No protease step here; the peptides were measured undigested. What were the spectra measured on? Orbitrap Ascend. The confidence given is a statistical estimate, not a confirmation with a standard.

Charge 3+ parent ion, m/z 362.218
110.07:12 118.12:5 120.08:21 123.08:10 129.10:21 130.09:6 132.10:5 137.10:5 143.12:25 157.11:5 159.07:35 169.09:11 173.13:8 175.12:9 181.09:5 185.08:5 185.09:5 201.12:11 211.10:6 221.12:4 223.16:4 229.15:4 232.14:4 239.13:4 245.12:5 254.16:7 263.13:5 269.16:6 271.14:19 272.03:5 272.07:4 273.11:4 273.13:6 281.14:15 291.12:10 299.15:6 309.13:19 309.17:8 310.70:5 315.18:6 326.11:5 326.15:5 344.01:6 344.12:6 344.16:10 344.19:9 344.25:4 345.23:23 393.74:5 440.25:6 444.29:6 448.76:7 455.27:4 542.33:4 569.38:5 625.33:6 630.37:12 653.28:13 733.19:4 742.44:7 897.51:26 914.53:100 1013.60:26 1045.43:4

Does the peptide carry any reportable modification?
None to report.

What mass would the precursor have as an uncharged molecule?
1083.632 Da; that is (m/z − 1.00728) times 3.

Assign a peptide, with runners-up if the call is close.
  AVQRWVIGR | 0.99

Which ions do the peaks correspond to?
914.53: y7
1013.60: y8
897.51: y7-NH3
143.12: a2
345.23: y3
630.37: y5
175.12: y1
444.29: y4
393.74: y6 2+
157.11: y1-H2O
455.27: b4
232.14: y2